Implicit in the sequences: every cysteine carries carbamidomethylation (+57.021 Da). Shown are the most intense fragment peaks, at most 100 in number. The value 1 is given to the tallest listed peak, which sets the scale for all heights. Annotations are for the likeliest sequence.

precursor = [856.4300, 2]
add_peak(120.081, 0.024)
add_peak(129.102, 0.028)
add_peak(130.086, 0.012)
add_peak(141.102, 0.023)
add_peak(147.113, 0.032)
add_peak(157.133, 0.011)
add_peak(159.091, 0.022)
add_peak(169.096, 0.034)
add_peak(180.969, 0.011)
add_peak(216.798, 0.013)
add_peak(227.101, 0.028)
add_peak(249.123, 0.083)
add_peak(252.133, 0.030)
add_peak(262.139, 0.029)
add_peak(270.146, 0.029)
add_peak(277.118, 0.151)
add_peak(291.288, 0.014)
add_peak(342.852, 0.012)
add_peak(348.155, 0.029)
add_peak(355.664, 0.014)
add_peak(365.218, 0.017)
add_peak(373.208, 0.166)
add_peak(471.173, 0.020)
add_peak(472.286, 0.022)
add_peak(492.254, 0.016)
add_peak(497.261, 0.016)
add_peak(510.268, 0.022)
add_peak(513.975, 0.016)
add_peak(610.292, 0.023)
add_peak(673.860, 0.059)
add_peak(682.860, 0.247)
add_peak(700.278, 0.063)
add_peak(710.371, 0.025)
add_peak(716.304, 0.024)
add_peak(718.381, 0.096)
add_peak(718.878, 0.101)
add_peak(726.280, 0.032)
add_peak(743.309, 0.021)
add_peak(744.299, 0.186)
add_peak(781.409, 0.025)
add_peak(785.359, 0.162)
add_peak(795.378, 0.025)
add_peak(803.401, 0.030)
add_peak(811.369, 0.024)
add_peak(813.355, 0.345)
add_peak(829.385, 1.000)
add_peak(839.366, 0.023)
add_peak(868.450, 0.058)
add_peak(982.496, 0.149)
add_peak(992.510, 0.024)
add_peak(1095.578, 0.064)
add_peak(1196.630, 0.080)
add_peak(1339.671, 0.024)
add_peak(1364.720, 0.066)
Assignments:
| m/z | ion |
|---|---|
| 120.081 | immonium F |
| 129.102 | y1-H2O |
| 130.086 | y1-NH3 |
| 147.113 | y1 |
| 249.123 | a2 |
| 252.133 | PAT-H2O internal |
| 270.146 | PAT internal |
| 277.118 | b2 |
| 348.155 | b3 |
| 373.208 | y3 |
| 492.254 | y4-H2O |
| 510.268 | y4 |
| 673.860 | y13-H2O^2 |
| 682.860 | y13^2 |
| 718.381 | y14^2 |
| 718.878 | y14^2 iso1 |
| 781.409 | y7 |
| 868.450 | y8 |
| 982.496 | y9 |
| 1095.578 | y10 |
| 1196.630 | y11 |
| 1339.671 | b13 |
| 1364.720 | y13 |
Rank 1: FEAPATINSASLHPEK (very likely, 90%)
Modified residues: none | Chemical formula: C76H118N20O25 | Calculated monoisotopic mass: 1710.8577 Da | Precursor mass error: -7.2 ppm | Cleavages seen: 10 of 15 | Organism: Homo sapiens | Order not shown by the fragments: F1-E2, P4-A5, A10-L12, P14-E15

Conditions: The sample material stems from Homo sapiens. Fragment ions were generated by HCD.